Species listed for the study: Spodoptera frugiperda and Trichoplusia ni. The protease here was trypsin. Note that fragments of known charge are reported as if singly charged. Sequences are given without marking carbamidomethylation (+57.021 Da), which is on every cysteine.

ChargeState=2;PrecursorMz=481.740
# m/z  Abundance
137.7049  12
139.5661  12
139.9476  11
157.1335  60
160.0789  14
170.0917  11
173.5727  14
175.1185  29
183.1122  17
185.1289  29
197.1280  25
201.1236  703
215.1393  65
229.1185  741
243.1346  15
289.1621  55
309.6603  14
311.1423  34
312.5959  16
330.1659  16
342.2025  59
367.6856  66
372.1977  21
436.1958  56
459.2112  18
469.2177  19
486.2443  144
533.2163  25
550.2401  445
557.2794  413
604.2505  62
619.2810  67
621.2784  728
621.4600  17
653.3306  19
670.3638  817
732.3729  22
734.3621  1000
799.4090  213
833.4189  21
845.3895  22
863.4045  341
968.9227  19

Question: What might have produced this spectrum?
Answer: VELANM[+15.9949]NR - 0.99

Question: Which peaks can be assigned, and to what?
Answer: 157.1335 (internal-LA-CO); 175.1185 (y1); 185.1289 (internal-LA); 201.1236 (a2); 215.1393 (internal-EL-CO); 229.1185 (b2); 243.1346 (internal-EL); 289.1621 (y2); 311.1423 (y5^2+); 342.2025 (b3); 367.6856 (y6^2+); 372.1977 (y3-CH4SO); 436.1958 (y3); 486.2443 (y4-CH4SO); 533.2163 (y4-NH3); 550.2401 (y4); 557.2794 (y5-CH4SO); 604.2505 (y5-NH3); 621.2784 (y5); 670.3638 (y6-CH4SO); 734.3621 (y6); 799.4090 (y7-CH4SO); 845.3895 (y7-H2O); 863.4045 (y7)

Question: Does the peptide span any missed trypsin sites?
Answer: No.

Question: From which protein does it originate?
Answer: Ubiquitin-like modifier-activating enzyme 5 (LOC118276047, A0A2H1WFS0, Spodoptera frugiperda), residues 100 to 107 (not unique: other genes encoding it, 1).